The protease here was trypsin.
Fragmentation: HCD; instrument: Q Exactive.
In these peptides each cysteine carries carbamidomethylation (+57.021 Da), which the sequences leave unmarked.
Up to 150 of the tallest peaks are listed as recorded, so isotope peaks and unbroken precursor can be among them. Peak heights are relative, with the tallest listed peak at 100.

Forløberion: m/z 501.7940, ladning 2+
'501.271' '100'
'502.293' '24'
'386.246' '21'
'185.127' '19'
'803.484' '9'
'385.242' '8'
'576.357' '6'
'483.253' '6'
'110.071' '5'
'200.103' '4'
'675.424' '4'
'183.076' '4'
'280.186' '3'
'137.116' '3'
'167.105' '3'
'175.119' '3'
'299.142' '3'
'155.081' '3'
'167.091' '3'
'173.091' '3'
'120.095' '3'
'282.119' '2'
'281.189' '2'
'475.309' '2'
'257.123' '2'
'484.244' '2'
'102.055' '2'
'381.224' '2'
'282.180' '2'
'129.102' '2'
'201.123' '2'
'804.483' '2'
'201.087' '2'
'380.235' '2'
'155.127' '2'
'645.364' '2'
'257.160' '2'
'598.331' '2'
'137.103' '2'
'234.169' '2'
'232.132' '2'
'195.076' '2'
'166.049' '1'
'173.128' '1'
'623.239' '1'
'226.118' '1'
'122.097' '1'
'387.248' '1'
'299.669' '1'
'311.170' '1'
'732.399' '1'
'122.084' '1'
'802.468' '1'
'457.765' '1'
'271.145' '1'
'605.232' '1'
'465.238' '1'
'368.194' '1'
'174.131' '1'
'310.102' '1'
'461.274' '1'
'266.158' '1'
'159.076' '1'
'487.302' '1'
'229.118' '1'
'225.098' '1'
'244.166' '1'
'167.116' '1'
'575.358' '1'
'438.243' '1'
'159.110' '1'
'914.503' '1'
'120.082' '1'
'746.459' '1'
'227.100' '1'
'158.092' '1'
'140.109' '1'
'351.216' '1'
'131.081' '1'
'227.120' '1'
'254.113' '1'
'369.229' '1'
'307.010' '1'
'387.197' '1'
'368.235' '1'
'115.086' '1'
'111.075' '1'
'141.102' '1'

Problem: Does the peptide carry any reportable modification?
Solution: Yes, specifically a heavy SILAC label on K8 and a heavy SILAC label on R10.

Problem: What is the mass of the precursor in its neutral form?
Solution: 1001.573 Da. Working: subtract the proton mass 1.00728 from the m/z, then multiply by 2.

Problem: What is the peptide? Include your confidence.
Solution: AQGAVTGK[Label:13C(6)15N(2)]PR[Label:13C(6)15N(4)]
Probability correct: 0.99

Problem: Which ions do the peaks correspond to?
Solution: y1 (185.127); y2 (282.180); y4 (475.309); y5 (576.357); y6 (675.424); y7 (746.459); y8 (803.484); b2 (200.103); b3 (257.123); y1-H2O (167.116); y9-NH3 2+ (457.765); b2-NH3 (183.076); y8 isotope (804.483)

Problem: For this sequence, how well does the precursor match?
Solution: Referenced to the computed m/z of 501.7941, the error is -0.2 ppm.